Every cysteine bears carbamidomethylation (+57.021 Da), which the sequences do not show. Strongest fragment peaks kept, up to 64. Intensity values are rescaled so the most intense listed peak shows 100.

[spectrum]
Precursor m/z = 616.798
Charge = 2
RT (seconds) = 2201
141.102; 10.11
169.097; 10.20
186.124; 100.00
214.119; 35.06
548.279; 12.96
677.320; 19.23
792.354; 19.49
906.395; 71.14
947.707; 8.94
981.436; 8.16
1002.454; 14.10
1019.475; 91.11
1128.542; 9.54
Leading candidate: NVLNDENTTGR
ID confidence: 0.99
Alternative assignments: none found
PTMs: none
Elemental formula: C48H81N17O21
Matched intensity: 89%
Protein's organism: Hypsibius exemplaris
Residues whose order the peaks leave open: N1-V2, N7-R11
Assignments: 186.12 is a2, 214.12 is b2, 548.28 is y5, 677.32 is y6, 792.35 is y7, 906.40 is y8, 1002.45 is y9-NH3, 1019.48 is y9

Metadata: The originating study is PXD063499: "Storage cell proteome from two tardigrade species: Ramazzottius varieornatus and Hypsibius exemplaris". Organisms in this study: Ramazzottius varieornatus and Hypsibius exemplaris. The sample: material: storage cells; treatment: starved 48 h. Protein digestion was performed with trypsin. The mass spectrometer used was Orbitrap Exploris 480, with HCD as the fragmentation method.